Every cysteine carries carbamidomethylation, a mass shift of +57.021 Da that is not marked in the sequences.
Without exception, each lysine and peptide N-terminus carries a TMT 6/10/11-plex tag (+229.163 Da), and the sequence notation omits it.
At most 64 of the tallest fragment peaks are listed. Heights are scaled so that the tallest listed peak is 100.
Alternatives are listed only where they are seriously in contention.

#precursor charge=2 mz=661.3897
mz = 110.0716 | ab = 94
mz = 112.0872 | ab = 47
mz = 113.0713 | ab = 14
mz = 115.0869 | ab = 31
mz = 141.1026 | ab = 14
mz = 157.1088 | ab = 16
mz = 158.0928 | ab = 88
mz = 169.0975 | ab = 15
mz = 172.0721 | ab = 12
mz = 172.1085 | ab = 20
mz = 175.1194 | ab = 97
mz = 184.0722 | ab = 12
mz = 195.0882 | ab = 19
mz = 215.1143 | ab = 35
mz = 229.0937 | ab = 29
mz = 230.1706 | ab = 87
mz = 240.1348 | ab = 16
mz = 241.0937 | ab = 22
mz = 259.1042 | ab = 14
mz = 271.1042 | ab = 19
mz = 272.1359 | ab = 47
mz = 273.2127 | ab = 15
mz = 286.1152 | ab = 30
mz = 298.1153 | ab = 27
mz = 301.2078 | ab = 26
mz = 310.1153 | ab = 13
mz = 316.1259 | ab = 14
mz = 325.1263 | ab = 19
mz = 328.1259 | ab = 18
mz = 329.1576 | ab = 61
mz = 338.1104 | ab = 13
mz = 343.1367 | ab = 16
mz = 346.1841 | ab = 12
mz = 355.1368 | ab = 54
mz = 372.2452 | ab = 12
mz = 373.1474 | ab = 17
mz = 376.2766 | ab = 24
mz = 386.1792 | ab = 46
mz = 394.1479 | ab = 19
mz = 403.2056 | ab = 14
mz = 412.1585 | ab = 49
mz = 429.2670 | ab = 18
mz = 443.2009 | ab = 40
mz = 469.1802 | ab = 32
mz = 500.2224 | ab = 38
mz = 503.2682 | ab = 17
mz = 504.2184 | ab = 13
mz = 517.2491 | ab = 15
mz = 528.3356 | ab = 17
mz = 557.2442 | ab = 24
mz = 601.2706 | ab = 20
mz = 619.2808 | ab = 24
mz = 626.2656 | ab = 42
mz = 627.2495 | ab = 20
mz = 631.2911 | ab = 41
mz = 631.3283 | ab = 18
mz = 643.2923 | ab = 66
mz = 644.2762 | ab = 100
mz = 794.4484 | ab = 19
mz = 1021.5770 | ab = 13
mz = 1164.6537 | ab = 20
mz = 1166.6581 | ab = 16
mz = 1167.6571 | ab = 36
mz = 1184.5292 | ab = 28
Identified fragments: 376.28: y1, 794.45: y5, 1021.58: y8, 301.21: b1, 372.25: b2, 429.27: b3, 528.34: b4, 273.21: a1, 230.17: intact tag
Best candidate: AAGVTSTEK (confidence 90%)
Modifications: only the fixed ones
Precursor mass error: -0.5 ppm
Matched intensity: 12%
Cleavages seen: 5 of 8
Protein's organism: Drosophila melanogaster
Order not shown by the fragments: T5-E8

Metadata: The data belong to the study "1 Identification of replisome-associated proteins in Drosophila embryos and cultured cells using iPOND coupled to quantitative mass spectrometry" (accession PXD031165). Sample from Drosophila melanogaster. The digestion used trypsin. Fragmentation technique: HCD.